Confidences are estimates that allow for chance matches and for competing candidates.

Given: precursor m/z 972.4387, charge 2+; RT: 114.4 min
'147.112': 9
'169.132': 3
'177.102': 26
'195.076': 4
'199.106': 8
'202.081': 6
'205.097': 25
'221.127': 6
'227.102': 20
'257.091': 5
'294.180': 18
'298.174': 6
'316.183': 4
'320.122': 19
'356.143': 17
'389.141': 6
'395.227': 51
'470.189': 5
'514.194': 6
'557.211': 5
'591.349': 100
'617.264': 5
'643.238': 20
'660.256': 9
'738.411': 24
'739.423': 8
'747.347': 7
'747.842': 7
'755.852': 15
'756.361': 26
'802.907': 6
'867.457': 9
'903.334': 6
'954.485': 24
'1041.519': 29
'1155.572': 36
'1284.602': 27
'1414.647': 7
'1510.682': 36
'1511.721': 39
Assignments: 591.349 -> y5 | 395.227 -> y3 | 1510.682 -> y13 | 1155.572 -> y10 | 1041.519 -> y9 | 1284.602 -> y11 | 756.361 -> y13^2 isotope | 177.102 -> a2 | 205.097 -> b2 | 738.411 -> y6 | 954.485 -> y8 | 227.102 -> internal PE | 643.238 -> b6-NH3 | 320.122 -> b3 | 294.180 -> y2 | 356.143 -> internal PEE | 755.852 -> y13^2 | 660.256 -> b6 | 147.112 -> y1 | 867.457 -> y7 | 199.106 -> internal PE-CO | 747.842 -> y13-NH3^2 isotope | 747.347 -> y13-NH3^2 | 298.174 -> internal PVT | 903.334 -> b8 | 514.194 -> b5-NH3 | 202.081 -> internal NS | 470.189 -> internal NPEE
Leading candidate: GFDNPEENSSEFPVTFK [almost certain]
Elemental formula: C87H122N20O31
Calculated mass: 1942.8585 Da
Intensity explained: 86%
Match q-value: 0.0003
From protein: MAX gene-associated protein (MGA, Q8IWI9)
Protein positions: 2119-2135
Species: Homo sapiens
Residues the ladder does not order: G1-F2, P5-E6, P13-V14

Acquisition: The origin of the sample is Homo sapiens. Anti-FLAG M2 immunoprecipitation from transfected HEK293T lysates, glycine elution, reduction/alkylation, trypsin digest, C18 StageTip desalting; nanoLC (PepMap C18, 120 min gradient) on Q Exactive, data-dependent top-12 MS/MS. Recorded for this sample: strain: HEK293T; material: cells (anti-FLAG immunoprecipitate); treatment: empty vector control; time: 48 h after transfection; extract: glycine eluate, trypsin digest. For digestion, trypsin was used. Measured on Q Exactive (HCD).